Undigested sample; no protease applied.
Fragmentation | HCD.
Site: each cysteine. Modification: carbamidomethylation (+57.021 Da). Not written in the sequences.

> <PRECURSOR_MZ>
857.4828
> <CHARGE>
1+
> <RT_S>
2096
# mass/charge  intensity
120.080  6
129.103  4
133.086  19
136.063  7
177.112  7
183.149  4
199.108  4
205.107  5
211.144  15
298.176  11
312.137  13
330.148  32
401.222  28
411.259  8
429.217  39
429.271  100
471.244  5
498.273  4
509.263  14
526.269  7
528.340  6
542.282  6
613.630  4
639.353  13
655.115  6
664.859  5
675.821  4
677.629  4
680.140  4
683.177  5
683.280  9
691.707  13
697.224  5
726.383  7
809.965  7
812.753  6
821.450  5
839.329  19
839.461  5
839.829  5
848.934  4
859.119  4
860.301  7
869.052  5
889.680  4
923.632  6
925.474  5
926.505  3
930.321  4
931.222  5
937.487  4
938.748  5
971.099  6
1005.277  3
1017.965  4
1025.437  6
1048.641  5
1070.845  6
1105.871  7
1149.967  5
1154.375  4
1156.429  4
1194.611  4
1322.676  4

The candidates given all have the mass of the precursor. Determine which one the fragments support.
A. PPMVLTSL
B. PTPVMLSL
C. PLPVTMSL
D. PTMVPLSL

D; PTMVPLSL. Matching b and y ions: 2 for A, 4 for B, 3 for C and 8 for D.

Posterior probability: 99%
Fragment matches:
* 429.271 = y4
* 429.217 = b4
* 330.148 = b3
* 401.222 = a4
* 639.353 = b6
* 298.176 = internal-PLS
* 411.259 = y4-H2O
* 526.269 = b5
* 726.383 = b7
* 528.340 = y5
* 199.108 = b2
* 498.273 = a5